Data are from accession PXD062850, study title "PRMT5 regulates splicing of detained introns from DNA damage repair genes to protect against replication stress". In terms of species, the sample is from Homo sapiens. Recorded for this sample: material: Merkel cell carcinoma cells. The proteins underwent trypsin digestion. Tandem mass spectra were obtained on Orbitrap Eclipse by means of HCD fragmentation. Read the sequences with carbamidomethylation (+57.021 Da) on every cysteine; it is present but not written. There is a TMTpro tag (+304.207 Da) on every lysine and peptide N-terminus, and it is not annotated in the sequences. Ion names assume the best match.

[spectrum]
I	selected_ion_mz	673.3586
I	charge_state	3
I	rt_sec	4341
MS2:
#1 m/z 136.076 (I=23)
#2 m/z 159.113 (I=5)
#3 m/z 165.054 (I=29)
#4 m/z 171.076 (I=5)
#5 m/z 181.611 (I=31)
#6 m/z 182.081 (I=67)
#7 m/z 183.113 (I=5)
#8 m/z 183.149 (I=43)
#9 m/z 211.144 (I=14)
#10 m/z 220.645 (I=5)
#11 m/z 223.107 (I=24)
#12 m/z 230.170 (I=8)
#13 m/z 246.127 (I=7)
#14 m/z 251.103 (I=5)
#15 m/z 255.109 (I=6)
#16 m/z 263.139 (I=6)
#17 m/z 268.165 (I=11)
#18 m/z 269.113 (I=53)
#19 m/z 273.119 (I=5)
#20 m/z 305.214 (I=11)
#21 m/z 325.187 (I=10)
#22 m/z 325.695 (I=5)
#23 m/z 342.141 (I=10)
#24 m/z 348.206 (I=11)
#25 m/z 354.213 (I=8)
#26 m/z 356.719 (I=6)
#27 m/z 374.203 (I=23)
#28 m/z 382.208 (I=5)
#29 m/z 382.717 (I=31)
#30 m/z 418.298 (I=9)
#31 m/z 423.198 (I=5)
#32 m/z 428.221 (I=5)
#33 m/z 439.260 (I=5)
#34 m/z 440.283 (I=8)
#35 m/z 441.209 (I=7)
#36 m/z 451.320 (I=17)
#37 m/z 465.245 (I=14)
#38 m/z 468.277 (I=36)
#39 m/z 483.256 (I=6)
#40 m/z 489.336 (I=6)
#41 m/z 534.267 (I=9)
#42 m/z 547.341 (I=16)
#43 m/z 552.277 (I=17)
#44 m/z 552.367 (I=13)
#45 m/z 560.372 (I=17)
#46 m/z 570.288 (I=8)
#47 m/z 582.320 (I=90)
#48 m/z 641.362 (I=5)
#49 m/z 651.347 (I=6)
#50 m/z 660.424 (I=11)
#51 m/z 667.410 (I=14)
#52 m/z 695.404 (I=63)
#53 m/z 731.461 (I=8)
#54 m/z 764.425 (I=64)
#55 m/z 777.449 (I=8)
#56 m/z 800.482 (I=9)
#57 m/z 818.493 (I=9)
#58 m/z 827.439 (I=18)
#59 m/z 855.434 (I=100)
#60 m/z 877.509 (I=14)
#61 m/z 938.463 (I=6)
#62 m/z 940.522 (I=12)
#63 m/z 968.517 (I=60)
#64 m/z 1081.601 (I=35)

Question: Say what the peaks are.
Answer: 182.081 (y1) | 269.113 (y2) | 468.277 (b1) | 582.320 (b2) | 695.404 (b3) | 855.434 (b4) | 968.517 (b5) | 1081.601 (b6) | 251.103 (y2-H2O) | 440.283 (a1) | 667.410 (a3) | 827.439 (a4) | 940.522 (a5) | 183.149 (int(IP-CO)) | 211.144 (int(IP)) | 268.165 (int(PIG)) | 273.119 (int(GGGT)) | 325.187 (int(PIGG)) | 382.208 (int(PIGGG)) | 483.256 (int(PIGGGT)) | 136.076 (immonium Y) | 305.214 (whole tag)

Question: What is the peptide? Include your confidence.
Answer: YNLCIIPIGGGTSVSY
ID confidence: confident, 99%

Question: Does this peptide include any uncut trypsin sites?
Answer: No site was missed.